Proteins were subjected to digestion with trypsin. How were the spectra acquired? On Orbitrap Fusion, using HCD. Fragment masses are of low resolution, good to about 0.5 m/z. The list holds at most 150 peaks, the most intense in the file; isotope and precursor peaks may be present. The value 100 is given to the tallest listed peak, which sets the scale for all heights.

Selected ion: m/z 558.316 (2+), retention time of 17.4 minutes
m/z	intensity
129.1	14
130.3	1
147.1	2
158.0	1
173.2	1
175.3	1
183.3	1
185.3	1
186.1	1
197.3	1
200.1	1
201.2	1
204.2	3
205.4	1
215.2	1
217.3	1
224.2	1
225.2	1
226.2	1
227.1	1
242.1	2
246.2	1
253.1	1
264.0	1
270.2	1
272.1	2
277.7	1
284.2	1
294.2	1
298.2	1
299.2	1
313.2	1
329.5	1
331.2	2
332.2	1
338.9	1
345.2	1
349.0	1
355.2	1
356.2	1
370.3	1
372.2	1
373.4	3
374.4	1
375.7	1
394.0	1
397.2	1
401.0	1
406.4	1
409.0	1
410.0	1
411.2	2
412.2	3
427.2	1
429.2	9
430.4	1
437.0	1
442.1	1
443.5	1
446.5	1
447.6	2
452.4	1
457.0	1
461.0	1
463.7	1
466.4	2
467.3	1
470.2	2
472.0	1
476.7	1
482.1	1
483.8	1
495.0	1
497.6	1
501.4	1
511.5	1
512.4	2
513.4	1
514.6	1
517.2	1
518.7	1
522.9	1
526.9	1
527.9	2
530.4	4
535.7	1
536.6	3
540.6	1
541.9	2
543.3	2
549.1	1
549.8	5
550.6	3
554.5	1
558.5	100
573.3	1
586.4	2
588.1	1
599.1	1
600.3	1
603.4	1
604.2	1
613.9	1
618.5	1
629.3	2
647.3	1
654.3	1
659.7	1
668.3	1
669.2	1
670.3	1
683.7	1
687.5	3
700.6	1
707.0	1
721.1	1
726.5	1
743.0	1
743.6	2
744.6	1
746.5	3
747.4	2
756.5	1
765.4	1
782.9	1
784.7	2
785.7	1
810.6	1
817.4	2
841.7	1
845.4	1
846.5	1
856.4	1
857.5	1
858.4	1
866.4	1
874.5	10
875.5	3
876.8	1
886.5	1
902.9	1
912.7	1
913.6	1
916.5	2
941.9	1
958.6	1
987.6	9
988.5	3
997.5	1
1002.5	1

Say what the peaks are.
129.1 is y1-H2O, 147.1 is y1, 204.2 is y2, 224.2 is b2-H2O, 225.2 is b2-NH3, 242.1 is b2, 345.2 is a3, 355.2 is b3-H2O, 373.4 is b3, 374.4 is b3 M+1, 411.2 is y4-H2O, 412.2 is y4-NH3, 429.2 is y4, 430.4 is y4 M+1, 470.2 is b4-NH3, 512.4 is y5-H2O, 513.4 is y5-H2O M+1, 530.4 is y5, 549.8 is prec-H2O++, 586.4 is b5, 629.3 is y6, 687.5 is b6, 743.6 is y7, 744.6 is y7 M+1, 784.7 is b7, 874.5 is y8, 875.5 is y8 M+1, 912.7 is b8, 987.6 is y9, 988.5 is y9 M+1

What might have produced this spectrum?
{"KLMNVTPQGK": "99%"}

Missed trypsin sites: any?
Yes, 1; the enzyme did not cut after K1.

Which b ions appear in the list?
b2, b3, b5, b6, b7 and b8.

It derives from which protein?
PqqA peptide cyclase (pqqE, A9W3R0), residues 255 to 264.

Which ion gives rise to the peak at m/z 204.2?
The ion y2 accounts for m/z 204.2: the last 2 residues (GK), charge 1+.